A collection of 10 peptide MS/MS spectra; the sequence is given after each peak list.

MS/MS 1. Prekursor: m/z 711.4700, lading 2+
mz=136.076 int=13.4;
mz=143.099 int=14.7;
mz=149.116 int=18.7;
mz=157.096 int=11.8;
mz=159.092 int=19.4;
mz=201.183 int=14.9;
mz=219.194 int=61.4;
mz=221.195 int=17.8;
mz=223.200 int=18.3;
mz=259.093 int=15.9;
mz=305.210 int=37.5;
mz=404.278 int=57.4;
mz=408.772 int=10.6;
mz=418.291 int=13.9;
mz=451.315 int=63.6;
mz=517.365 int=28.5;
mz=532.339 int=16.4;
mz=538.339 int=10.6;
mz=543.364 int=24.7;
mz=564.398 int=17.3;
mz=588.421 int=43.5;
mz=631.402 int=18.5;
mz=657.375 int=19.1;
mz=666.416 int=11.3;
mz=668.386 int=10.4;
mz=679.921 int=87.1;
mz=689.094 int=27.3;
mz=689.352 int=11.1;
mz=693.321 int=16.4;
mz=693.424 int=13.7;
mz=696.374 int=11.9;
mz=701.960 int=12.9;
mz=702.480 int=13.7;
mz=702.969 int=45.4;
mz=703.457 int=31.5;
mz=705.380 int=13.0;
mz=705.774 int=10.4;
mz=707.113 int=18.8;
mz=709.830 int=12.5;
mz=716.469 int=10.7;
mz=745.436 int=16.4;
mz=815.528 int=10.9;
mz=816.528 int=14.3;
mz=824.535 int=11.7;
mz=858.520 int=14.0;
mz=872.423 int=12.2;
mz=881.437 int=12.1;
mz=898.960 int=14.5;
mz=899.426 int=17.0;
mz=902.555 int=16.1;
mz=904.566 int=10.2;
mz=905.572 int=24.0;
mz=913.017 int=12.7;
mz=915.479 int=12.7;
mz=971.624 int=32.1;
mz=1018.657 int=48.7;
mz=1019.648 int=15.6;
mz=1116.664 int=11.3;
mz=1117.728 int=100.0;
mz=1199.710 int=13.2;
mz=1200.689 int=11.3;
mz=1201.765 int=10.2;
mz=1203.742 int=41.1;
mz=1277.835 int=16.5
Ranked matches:
#1 (+304.21)-VLNNLLK(+304.21), 0.90
Ions assigned: 305.210 = whole tag, 404.278 = b1, 451.315 = y1, 517.365 = b2, 564.398 = y2, 631.402 = b3, 702.969 = prec-NH3++, 745.436 = b4, 858.520 = b5, 905.572 = y5, 971.624 = b6, 1018.657 = y6

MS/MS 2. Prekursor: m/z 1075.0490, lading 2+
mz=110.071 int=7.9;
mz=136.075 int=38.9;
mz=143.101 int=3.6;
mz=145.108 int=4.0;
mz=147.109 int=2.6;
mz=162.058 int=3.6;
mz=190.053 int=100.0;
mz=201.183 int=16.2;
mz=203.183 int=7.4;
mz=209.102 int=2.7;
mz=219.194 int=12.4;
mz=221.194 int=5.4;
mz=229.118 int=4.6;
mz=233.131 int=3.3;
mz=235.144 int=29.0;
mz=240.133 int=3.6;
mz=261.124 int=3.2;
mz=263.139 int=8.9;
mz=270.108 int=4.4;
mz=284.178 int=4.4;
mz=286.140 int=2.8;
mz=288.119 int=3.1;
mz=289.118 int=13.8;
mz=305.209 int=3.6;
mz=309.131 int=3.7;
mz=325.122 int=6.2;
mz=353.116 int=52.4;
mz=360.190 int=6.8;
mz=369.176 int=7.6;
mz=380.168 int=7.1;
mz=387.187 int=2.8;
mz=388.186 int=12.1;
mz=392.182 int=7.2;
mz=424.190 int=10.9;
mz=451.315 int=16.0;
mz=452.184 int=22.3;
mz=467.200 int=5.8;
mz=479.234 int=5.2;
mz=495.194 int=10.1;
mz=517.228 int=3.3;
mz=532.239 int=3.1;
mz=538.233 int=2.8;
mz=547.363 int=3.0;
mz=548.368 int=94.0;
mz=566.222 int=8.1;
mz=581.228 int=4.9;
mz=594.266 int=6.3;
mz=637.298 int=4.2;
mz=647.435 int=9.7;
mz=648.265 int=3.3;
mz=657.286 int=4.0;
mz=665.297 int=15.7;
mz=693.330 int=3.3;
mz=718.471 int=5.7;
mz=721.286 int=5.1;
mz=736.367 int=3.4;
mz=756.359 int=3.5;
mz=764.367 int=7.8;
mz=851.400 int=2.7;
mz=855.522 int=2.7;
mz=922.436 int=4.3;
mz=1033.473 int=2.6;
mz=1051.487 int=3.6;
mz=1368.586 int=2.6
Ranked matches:
#1 (+42.01)-M(+15.99)YVEGTVVADGNHAVPK(+304.21), 0.99
Ions assigned: 110.071 = Imm-H, 136.075 = Imm-Y, 162.058 = a1, 190.053 = b1, 209.102 = internal-HA, 229.118 = internal-VE, 235.144 = internal-YV-CO, 263.139 = internal-YV, 270.108 = internal-EGT-H2O, 286.140 = internal-VEG, 288.119 = internal-EGT, 289.118 = b2-CH4SO, 305.209 = whole tag, 309.131 = internal-GNH, 325.122 = a2, 353.116 = b2, 380.168 = internal-GNHA, 387.187 = internal-VEGT, 388.186 = b3-CH4SO, 392.182 = internal-YVE, 424.190 = a3, 451.315 = y1, 452.184 = b3, 517.228 = b4-CH4SO, 548.368 = y2, 581.228 = b4, 647.435 = y3, 718.471 = y4, 721.286 = b6-H2O, 855.522 = y5

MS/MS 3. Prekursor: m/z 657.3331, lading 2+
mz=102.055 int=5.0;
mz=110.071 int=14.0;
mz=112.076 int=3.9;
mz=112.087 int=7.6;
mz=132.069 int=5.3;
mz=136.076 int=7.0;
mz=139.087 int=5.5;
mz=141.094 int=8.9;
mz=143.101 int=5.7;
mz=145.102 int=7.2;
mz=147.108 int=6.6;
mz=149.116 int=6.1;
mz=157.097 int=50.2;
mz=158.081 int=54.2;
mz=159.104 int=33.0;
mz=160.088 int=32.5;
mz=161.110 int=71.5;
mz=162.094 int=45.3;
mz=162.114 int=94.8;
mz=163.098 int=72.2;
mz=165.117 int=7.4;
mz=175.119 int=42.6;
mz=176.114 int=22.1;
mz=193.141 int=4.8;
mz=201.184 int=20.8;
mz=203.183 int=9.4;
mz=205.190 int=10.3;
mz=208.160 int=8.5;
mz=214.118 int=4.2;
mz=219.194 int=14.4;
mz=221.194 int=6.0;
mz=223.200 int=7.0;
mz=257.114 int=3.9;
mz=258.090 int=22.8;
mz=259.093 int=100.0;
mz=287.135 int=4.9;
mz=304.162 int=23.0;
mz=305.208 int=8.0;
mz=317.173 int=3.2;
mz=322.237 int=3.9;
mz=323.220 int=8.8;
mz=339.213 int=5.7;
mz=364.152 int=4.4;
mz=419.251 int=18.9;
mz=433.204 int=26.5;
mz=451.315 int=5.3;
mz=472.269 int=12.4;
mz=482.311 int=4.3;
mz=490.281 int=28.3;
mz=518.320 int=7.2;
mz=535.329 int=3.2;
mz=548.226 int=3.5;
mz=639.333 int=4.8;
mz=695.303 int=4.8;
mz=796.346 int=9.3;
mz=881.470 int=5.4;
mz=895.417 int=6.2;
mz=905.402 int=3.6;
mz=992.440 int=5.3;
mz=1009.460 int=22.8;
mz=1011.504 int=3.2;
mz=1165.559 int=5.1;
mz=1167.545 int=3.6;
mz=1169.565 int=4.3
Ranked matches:
#1 (+304.21)-NVTFDEER, 0.90
Ions assigned: 102.055 = Imm-E, 112.087 = Imm-R-NH3, 175.119 = y1, 287.135 = y2-NH3, 304.162 = y2, 419.251 = b1, 433.204 = y3, 518.320 = b2, 548.226 = y4, 695.303 = y5, 796.346 = y6, 881.470 = b5, 895.417 = y7

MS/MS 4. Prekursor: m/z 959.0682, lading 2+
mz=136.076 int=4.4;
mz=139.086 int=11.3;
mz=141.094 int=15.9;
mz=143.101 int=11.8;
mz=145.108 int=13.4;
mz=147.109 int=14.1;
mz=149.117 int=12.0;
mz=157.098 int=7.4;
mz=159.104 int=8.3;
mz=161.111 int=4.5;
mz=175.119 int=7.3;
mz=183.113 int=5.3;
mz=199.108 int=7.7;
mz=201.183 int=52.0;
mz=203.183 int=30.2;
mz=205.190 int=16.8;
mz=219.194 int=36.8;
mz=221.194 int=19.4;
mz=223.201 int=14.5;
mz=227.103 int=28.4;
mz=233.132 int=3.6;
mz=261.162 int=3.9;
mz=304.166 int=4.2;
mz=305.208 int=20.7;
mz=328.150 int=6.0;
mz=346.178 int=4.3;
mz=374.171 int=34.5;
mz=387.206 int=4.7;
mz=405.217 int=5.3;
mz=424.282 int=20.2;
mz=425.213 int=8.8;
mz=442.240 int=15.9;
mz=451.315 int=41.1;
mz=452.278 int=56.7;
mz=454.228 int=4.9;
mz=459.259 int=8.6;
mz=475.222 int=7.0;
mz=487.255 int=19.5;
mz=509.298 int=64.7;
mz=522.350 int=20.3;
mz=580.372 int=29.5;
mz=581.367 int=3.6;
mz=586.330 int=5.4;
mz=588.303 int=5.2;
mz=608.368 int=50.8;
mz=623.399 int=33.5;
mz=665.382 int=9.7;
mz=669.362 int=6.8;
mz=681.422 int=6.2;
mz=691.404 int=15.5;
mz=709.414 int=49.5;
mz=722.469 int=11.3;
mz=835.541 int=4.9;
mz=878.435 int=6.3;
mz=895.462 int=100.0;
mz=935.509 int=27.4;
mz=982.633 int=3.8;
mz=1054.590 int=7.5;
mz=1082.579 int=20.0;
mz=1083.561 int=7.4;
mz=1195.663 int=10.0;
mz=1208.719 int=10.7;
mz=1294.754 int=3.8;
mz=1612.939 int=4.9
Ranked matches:
#1 (+304.21)-FGVTPEFLVTAK(+304.21), 0.99
Ions assigned: 157.098 = internal-GV, 199.108 = internal-TP, 227.103 = internal-PE, 328.150 = internal-TPE, 374.171 = internal-PEF, 424.282 = a1, 451.315 = y1, 452.278 = b1, 487.255 = internal-PEFL, 509.298 = b2, 522.350 = y2, 580.372 = a3, 608.368 = b3, 623.399 = y3, 681.422 = a4, 691.404 = b4-H2O, 709.414 = b4, 722.469 = y4, 835.541 = y5, 935.509 = b6, 982.633 = y6, 1082.579 = b7, 1195.663 = b8, 1208.719 = y8

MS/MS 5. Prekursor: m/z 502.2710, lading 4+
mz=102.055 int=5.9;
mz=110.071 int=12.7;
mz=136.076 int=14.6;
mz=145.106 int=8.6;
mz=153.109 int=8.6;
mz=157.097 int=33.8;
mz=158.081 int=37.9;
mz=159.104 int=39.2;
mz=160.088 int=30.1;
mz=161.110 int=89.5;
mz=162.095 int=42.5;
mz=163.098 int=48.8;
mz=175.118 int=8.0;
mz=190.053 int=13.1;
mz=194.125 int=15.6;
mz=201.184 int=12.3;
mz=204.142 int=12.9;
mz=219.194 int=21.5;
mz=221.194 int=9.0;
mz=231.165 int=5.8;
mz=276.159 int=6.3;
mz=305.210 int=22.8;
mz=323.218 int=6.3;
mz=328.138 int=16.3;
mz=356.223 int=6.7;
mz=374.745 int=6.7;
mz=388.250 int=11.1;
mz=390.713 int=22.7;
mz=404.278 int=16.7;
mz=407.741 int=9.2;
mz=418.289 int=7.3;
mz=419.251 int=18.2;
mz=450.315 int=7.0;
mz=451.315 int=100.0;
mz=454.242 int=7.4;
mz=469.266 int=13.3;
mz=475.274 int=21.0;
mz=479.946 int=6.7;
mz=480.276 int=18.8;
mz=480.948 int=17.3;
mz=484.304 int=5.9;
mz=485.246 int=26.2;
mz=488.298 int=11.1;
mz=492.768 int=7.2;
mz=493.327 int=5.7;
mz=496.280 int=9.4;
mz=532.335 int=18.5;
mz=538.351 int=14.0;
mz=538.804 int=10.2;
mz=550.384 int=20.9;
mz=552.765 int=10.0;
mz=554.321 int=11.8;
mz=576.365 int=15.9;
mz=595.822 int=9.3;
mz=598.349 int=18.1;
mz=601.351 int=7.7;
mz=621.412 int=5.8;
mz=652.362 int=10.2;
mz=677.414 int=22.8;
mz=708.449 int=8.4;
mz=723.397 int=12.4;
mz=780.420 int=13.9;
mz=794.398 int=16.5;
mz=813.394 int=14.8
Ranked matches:
#1 (+304.21)-GGLSTGESM(+15.99)ASSAVK(+304.21), 0.90
Ions assigned: 102.055 = Imm-E, 305.210 = whole tag, 419.251 = b2, 451.315 = y1, 532.335 = b3, 550.384 = y2, 601.351 = b4-H2O, 621.412 = y3, 708.449 = y4, 794.398 = y13++

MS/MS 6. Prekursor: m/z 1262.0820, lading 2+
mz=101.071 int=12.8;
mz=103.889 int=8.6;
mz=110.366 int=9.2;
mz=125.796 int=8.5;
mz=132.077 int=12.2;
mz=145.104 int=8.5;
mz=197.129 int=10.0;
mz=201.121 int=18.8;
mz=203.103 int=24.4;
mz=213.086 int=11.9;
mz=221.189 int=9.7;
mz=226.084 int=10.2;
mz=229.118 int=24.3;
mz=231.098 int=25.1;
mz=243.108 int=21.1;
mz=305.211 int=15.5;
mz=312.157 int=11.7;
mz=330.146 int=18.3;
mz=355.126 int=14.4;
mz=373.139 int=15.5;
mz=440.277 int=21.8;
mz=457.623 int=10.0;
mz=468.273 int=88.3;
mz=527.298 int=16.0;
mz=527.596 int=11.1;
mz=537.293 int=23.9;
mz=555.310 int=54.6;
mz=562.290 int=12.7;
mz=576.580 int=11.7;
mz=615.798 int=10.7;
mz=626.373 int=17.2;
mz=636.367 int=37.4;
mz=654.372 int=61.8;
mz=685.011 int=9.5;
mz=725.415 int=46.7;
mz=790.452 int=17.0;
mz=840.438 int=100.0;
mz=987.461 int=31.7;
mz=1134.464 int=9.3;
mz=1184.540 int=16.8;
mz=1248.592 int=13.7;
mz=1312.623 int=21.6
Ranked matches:
#1 (+304.21)-YSVADM(+15.99)M(+15.99)NQISNQEDLTEV, 0.90
Ions assigned: 101.071 = Imm-Q, 201.121 = internal-IS, 203.103 = internal-TE-CO, 213.086 = internal-TE-H2O, 229.118 = y2-H2O, 231.098 = internal-TE, 243.108 = internal-NQ, 305.211 = whole tag, 440.277 = a1, 468.273 = b1, 537.293 = b2-H2O, 555.310 = b2, 626.373 = a3, 636.367 = b3-H2O, 654.372 = b3, 725.415 = b4, 840.438 = b5, 987.461 = b6

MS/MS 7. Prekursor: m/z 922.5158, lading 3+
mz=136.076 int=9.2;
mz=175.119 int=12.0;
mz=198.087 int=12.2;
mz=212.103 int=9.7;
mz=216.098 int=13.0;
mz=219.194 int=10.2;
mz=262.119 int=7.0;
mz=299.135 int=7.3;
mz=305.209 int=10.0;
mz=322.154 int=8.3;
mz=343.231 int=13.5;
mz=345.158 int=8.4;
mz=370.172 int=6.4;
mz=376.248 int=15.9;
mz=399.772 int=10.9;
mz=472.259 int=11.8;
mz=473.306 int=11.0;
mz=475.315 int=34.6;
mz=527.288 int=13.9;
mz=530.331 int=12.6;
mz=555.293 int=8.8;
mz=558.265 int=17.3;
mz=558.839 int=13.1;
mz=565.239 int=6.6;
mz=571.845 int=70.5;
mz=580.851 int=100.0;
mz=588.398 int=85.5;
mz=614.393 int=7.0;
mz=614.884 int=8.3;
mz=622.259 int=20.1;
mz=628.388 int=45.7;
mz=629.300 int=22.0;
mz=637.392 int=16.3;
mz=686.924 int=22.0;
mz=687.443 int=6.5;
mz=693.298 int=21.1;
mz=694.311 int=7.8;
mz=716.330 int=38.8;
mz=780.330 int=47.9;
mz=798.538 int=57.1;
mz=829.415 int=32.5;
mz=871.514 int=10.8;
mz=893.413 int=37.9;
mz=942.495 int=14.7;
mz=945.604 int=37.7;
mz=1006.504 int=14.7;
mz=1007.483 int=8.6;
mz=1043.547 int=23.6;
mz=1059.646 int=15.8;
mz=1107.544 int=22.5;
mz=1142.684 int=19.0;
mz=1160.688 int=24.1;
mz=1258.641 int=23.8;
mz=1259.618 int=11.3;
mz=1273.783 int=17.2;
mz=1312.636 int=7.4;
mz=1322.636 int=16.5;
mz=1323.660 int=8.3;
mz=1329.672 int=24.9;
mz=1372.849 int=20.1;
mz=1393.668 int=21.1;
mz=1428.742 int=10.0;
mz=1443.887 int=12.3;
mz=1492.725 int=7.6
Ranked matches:
#1 (+304.21)-AVLPLFNTLVASQTLLSAGNEM(+15.99)R, 0.99
Ions assigned: 175.119 = y1, 198.087 = internal-NT-H2O, 216.098 = internal-NT, 262.119 = internal-FN, 322.154 = y2, 376.248 = b1, 475.315 = b2, 558.265 = y5-CH4SO, 565.239 = y4, 588.398 = b3, 622.259 = y5, 629.300 = y6-CH4SO, 693.298 = y6, 716.330 = y7-CH4SO, 780.330 = y7, 798.538 = b5, 829.415 = y8-CH4SO, 893.413 = y8, 942.495 = y9-CH4SO, 945.604 = b6, 1006.504 = y9, 1043.547 = y10-CH4SO, 1059.646 = b7, 1107.544 = y10, 1142.684 = b8-H2O, 1160.688 = b8, 1258.641 = y12-CH4SO, 1273.783 = b9, 1322.636 = y12, 1329.672 = y13-CH4SO, 1372.849 = b10, 1393.668 = y13, 1428.742 = y14-CH4SO, 1443.887 = b11, 1492.725 = y14

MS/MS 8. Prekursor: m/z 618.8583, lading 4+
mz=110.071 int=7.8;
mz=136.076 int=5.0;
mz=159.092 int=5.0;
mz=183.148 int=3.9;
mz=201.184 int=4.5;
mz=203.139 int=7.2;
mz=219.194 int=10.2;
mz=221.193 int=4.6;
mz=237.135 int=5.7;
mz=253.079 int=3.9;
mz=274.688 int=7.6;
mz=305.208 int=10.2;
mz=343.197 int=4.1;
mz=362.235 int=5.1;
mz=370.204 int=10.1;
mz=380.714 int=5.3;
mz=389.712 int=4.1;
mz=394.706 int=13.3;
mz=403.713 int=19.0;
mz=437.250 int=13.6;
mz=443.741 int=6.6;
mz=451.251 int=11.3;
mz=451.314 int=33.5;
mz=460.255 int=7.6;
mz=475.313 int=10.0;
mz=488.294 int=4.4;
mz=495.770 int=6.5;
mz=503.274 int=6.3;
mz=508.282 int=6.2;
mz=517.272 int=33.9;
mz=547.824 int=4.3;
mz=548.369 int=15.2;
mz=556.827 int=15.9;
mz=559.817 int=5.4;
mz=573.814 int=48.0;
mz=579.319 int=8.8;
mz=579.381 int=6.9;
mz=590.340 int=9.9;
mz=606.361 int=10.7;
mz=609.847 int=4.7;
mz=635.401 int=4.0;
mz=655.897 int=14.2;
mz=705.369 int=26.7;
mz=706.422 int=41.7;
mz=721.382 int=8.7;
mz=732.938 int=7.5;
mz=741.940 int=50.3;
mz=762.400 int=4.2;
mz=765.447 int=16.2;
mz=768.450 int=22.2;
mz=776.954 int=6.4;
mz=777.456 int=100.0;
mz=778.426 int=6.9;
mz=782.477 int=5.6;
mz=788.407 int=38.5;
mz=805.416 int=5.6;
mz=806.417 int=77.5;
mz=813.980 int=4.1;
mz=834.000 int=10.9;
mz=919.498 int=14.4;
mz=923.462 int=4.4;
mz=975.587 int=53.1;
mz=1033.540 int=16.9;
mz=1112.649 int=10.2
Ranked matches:
#1 (+304.21)-GLDDTIAATVVHPIWQK(+304.21), 0.99
Ions assigned: 110.071 = Imm-H, 159.092 = Imm-W, 237.135 = internal-VH, 343.197 = internal-AATV, 362.235 = b1, 437.250 = internal-TVVH, 451.314 = y1, 475.313 = b2, 488.294 = y5++, 556.827 = y6++, 579.381 = y2, 590.340 = b3, 606.361 = y7++, 655.897 = y8++, 705.369 = b4, 706.422 = y9++, 732.938 = y10-H2O++, 741.940 = y10++, 765.447 = y3, 768.450 = y11-H2O++, 777.456 = y11++, 778.426 = a5, 788.407 = b5-H2O, 806.417 = b5, 834.000 = y12++, 919.498 = b6, 975.587 = y5, 1112.649 = y6

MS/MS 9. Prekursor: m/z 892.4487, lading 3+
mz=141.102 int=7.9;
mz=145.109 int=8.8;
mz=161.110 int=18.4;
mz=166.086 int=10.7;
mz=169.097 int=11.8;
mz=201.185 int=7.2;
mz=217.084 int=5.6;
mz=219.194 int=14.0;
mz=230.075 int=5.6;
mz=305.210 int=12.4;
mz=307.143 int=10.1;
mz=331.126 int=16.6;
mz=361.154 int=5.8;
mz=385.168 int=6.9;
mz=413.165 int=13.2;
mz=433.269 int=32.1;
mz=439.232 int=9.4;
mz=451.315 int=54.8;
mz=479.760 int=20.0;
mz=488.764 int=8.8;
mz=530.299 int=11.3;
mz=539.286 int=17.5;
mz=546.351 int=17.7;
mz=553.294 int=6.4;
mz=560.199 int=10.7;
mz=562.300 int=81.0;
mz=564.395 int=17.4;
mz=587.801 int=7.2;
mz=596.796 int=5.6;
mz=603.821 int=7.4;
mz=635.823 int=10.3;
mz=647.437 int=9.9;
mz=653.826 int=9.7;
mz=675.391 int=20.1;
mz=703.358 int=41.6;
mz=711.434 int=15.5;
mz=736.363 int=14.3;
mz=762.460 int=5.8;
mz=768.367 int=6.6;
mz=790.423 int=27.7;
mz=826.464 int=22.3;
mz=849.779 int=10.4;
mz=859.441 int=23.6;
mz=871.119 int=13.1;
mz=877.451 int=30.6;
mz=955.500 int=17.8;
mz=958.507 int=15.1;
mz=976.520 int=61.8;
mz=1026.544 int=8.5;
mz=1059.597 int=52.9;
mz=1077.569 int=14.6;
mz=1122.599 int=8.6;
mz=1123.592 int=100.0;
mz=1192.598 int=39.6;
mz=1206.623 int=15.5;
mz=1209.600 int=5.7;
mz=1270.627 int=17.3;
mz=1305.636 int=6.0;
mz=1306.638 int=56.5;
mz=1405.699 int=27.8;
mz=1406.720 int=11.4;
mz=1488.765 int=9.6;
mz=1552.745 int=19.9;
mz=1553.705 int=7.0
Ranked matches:
#1 (+304.21)-QLEDSVTDNVM(+15.99)PAEDM(+15.99)IK(+304.21), 0.99
Ions assigned: 141.102 = internal-PA-CO, 169.097 = internal-PA, 230.075 = internal-DN, 305.210 = whole tag, 331.126 = internal-TDN, 361.154 = internal-NVM(+15.99), 413.165 = internal-PAED, 433.269 = b1, 451.315 = y1, 530.299 = y7-CH4SO++, 546.351 = b2, 553.294 = y7-H2O++, 560.199 = internal-PAEDM(+15.99), 562.300 = y7++, 564.395 = y2, 603.821 = y8-CH4SO++, 635.823 = y8++, 647.437 = y3-CH4SO, 675.391 = b3, 711.434 = y3, 762.460 = y4-CH4SO, 790.423 = b4, 826.464 = y4, 859.441 = b5-H2O, 871.119 = prec-CH4SO+++, 877.451 = b5, 955.500 = y5, 958.507 = b6-H2O, 976.520 = b6, 1026.544 = y6, 1059.597 = y7-CH4SO, 1077.569 = b7, 1123.592 = y7, 1192.598 = b8, 1206.623 = y8-CH4SO, 1270.627 = y8, 1306.638 = b9, 1405.699 = b10, 1552.745 = b11

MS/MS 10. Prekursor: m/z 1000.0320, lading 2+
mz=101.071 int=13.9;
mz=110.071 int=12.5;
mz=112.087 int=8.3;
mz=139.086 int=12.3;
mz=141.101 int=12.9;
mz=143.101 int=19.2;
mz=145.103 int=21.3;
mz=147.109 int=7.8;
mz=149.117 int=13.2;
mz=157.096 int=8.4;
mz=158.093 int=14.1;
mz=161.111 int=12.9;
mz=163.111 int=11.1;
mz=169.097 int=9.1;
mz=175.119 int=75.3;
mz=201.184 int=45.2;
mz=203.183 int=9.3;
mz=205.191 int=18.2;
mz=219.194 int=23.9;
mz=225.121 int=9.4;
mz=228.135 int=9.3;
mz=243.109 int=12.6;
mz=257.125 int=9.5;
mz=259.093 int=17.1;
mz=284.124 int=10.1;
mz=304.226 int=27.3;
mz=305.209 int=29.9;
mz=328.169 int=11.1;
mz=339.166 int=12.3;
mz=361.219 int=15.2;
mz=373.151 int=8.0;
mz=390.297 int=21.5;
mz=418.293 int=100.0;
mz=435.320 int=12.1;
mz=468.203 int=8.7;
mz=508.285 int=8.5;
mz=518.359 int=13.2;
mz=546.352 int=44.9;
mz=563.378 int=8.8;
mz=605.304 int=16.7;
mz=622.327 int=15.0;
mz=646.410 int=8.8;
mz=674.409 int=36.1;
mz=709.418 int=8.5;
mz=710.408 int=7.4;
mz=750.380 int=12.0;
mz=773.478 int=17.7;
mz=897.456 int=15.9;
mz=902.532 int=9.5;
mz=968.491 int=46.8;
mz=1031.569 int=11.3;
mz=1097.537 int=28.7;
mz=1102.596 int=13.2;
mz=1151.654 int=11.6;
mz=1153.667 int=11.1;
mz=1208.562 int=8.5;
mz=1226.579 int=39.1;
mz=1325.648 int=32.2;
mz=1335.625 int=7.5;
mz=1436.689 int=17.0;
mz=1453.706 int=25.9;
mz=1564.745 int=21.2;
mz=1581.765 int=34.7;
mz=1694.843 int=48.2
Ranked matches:
#1 (+304.21)-LQQVEEAFQNFSVR, 0.99
Ions assigned: 101.071 = Imm-Q, 112.087 = Imm-R-NH3, 158.093 = y1-NH3, 175.119 = y1, 228.135 = internal-QV, 243.109 = internal-QN, 257.125 = internal-QQ, 259.093 = internal-EE, 361.219 = y3, 390.297 = a1, 418.293 = b1, 508.285 = y4, 518.359 = a2, 546.352 = b2, 605.304 = y5-NH3, 622.327 = y5, 646.410 = a3, 674.409 = b3, 750.380 = y6, 773.478 = b4, 897.456 = y7, 902.532 = b5, 968.491 = y8, 1031.569 = b6, 1097.537 = y9, 1102.596 = b7, 1208.562 = y10-H2O, 1226.579 = y10, 1325.648 = y11, 1436.689 = y12-NH3, 1453.706 = y12, 1564.745 = y13-NH3, 1581.765 = y13

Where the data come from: Derived from Phaeodactylum tricornutum. The enzyme used for digestion was trypsin. Mass spectrometer: LTQ Orbitrap Velos.